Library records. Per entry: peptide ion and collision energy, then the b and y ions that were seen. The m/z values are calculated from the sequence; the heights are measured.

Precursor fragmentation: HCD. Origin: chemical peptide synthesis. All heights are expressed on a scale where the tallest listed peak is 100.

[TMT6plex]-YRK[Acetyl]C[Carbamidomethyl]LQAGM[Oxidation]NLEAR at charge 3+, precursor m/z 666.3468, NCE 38
BEGIN PEAKS
(175.119 44) = y1;
(246.156 100) = y2;
(275.171 6) = b2^2;
(360.224 12) = b3^2;
(375.199 6) = y3;
(393.234 3) = b1;
(440.239 9) = b4^2;
(488.283 6) = y4;
(496.781 7) = b5^2;
(549.335 12) = b2;
(560.810 32) = b6^2;
(596.329 11) = b7^2;
(602.326 13) = y5;
(624.840 18) = b8^2;
(698.357 4) = b9^2;
(719.440 2) = b3;
(755.379 7) = b10^2;
(876.442 3) = b12^2;
(877.420 5) = y8
END PEAKS

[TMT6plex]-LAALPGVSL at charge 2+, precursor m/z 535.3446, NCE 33
BEGIN PEAKS
(132.102 12) = y1;
(219.134 42) = y2;
(318.202 1) = y3;
(343.254 4) = b1;
(414.291 5) = b2;
(472.277 15) = y5;
(485.328 39) = b3;
(598.413 100) = b4;
(752.487 58) = b6;
(851.555 23) = b7;
(938.587 5) = b8
END PEAKS

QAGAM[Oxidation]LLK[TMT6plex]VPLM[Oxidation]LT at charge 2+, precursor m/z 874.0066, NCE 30
BEGIN PEAKS
(200.103 11) = b2;
(257.124 12) = b3;
(328.162 9) = b4;
(380.185 22) = y3;
(475.197 11) = b5;
(529.815 8) = b8^2;
(579.349 13) = b9^2;
(590.322 100) = y5;
(627.876 8) = b10^2;
(689.390 30) = y6;
(757.935 27) = b12^2;
(814.477 37) = b13^2;
(1046.648 50) = y7;
(1058.623 46) = b8;
(1157.691 88) = b9;
(1159.732 31) = y8;
(1272.816 22) = y9;
(1419.852 9) = y10
END PEAKS

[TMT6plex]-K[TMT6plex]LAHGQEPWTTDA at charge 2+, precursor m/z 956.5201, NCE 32
BEGIN PEAKS
(306.130 2) = y3;
(407.177 4) = y4;
(547.348 33) = b6^2;
(587.428 25) = b1;
(611.869 100) = b7^2;
(660.395 43) = b8^2;
(690.309 29) = y6;
(700.512 14) = b2;
(753.435 31) = b9^2;
(771.549 23) = b3;
(803.959 14) = b10^2;
(854.483 9) = b11^2;
(908.608 21) = b4;
(911.996 41) = b12^2;
(965.630 8) = b5;
(1093.688 15) = b6;
(1141.491 4) = y10;
(1212.528 3) = y11;
(1222.731 46) = b7;
(1325.612 5) = y12
END PEAKS

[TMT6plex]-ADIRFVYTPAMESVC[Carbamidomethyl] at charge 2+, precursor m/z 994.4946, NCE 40
BEGIN PEAKS
(179.048 100) = y1;
(278.117 15) = y2;
(301.207 10) = b1;
(416.234 69) = b2;
(529.318 8) = b3;
(547.813 11) = b7^2;
(598.337 19) = b8^2;
(646.864 18) = b9^2;
(682.382 71) = b10^2;
(685.419 9) = b4;
(747.902 31) = b11^2;
(812.424 29) = b12^2;
(855.940 8) = b13^2;
(931.556 4) = b6;
(1094.620 4) = b7;
(1363.757 5) = b10
END PEAKS

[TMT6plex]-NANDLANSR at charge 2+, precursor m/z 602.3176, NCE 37
BEGIN PEAKS
(175.119 34) = y1;
(262.151 10) = y2;
(344.213 19) = b1;
(376.194 2) = y3;
(415.250 7) = b2;
(447.231 6) = y4;
(529.293 9) = b3;
(560.315 77) = y5;
(644.320 100) = b4;
(675.342 7) = y6;
(757.404 31) = b5;
(789.385 10) = y7;
(828.441 26) = b6;
(860.422 17) = y8;
(942.484 16) = b7;
(1029.516 16) = b8
END PEAKS

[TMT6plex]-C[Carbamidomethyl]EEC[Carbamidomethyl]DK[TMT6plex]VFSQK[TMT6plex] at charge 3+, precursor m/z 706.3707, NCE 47
BEGIN PEAKS
(376.276 100) = y1;
(390.201 96) = b1;
(504.334 36) = y2;
(519.243 71) = b2;
(591.366 57) = y3;
(597.884 11) = y6^2;
(640.804 18) = b6^2;
(648.286 49) = b3;
(690.339 8) = b7^2;
(738.435 46) = y4;
(763.873 4) = b8^2;
(808.317 17) = b4;
(837.503 17) = y5;
(923.344 98) = b5
END PEAKS

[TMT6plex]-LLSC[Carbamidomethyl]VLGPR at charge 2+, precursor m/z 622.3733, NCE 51
BEGIN PEAKS
(175.119 46) = y1;
(271.176 3) = y5^2;
(272.172 15) = y2;
(329.193 22) = y3;
(343.254 100) = b1;
(442.277 9) = y4;
(456.338 60) = b2;
(541.346 8) = y5;
(543.370 63) = b3;
(701.376 5) = y6;
(703.401 52) = b4;
(788.408 5) = y7;
(802.469 7) = b5;
(901.492 8) = y8;
(1069.628 3) = b8
END PEAKS

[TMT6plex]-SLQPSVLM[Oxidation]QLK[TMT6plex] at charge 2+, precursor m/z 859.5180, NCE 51
BEGIN PEAKS
(317.202 100) = b1;
(376.276 21) = y1;
(430.286 50) = b2;
(489.360 9) = y2;
(558.345 43) = b3;
(617.418 3) = y3;
(655.398 3) = b4;
(742.430 8) = b5;
(841.498 2) = b6
END PEAKS